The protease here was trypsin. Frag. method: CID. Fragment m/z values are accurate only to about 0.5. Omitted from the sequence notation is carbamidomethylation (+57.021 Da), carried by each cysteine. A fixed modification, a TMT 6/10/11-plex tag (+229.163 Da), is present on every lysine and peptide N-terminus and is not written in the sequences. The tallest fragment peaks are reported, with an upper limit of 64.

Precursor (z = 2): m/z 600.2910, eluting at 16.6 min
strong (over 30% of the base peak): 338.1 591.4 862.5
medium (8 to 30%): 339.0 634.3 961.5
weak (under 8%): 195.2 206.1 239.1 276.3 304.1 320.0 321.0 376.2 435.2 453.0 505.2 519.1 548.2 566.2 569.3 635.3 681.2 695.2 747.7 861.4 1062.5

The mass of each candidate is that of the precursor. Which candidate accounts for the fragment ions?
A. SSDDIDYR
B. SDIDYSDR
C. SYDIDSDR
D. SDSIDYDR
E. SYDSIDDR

Best fit: A
Matched b and y ions per candidate: 8 for A, 0 for B, 0 for C, 4 for D and 0 for E.

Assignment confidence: 0.99
Peak annotations: 321.0 y(2)-NH3+, 338.1 y(2)+, 376.2 a(2)+, 453.0 y(3)+, 519.1 b(3)+, 548.2 y(4)-H2O+, 566.2 y(4)+, 591.4 precursor-H2O++, 634.3 b(4)+, 635.3 b(4)+ 13C, 681.2 y(5)+, 862.5 b(6)+